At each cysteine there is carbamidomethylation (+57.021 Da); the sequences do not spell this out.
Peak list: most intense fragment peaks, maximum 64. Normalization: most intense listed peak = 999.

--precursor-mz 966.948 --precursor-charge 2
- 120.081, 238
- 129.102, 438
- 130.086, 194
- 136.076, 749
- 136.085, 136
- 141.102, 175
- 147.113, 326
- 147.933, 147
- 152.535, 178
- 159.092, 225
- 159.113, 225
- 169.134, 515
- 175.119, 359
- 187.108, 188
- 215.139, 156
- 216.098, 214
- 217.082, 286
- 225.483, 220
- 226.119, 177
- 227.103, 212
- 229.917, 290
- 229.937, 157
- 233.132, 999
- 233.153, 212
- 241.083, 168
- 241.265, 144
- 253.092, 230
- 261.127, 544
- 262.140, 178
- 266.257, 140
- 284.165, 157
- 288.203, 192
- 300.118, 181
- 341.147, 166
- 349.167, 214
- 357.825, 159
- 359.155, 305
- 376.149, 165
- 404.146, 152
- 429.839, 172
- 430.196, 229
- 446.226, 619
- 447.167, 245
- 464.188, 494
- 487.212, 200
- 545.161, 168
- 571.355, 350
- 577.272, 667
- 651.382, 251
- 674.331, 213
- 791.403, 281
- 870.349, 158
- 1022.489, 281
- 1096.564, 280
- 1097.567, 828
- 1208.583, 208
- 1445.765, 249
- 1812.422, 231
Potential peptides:
* M[Oxidation]ISEFTWPNHDLPSDK	0.99
Mods: oxidation on M1 | Calculated mass: 1931.8724 Da | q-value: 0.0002 | Source protein: Unconventional myosin-Id (MYO1D, O94832) | Residues: 641-656 | Protein's organism: Homo sapiens | Order not shown by the fragments: M1-I2, S3-T6, P8-H10, D11-L12
Fragment annotation:
- 120.081, 238 = imm. F
- 129.102, 438 = y1-H2O
- 130.086, 194 = y1-NH3
- 136.076, 749 = none
- 136.085, 136 = none
- 141.102, 175 = none
- 147.113, 326 = y1
- 147.933, 147 = none
- 152.535, 178 = none
- 159.092, 225 = imm. W
- 159.113, 225 = none
- 169.134, 515 = none
- 175.119, 359 = none
- 187.108, 188 = none
- 215.139, 156 = none
- 216.098, 214 = none
- 217.082, 286 = none
- 225.483, 220 = none
- 226.119, 177 = none
- 227.103, 212 = none
- 229.917, 290 = none
- 229.937, 157 = none
- 233.132, 999 = a2
- 233.153, 212 = none
- 241.083, 168 = none
- 241.265, 144 = none
- 253.092, 230 = none
- 261.127, 544 = b2
- 262.140, 178 = y2
- 266.257, 140 = none
- 284.165, 157 = none
- 288.203, 192 = none
- 300.118, 181 = int PSD
- 341.147, 166 = none
- 349.167, 214 = y3
- 357.825, 159 = none
- 359.155, 305 = none
- 376.149, 165 = none
- 404.146, 152 = none
- 429.839, 172 = none
- 430.196, 229 = none
- 446.226, 619 = y4
- 447.167, 245 = none
- 464.188, 494 = int PNHD
- 487.212, 200 = none
- 545.161, 168 = none
- 571.355, 350 = none
- 577.272, 667 = int PNHDL
- 651.382, 251 = none
- 674.331, 213 = y6
- 791.403, 281 = none
- 870.349, 158 = none
- 1022.489, 281 = y9
- 1096.564, 280 = none
- 1097.567, 828 = none
- 1208.583, 208 = y10
- 1445.765, 249 = none
- 1812.422, 231 = none

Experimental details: The sample comes from Homo sapiens. Sample conditions: strain: MDA-MB-468; material: cell lysate; extract: anti-Flag immunopurification, on-bead digest. The peptides come from proteins digested with trypsin. Fragmentation by HCD; spectra measured on Q Exactive Plus.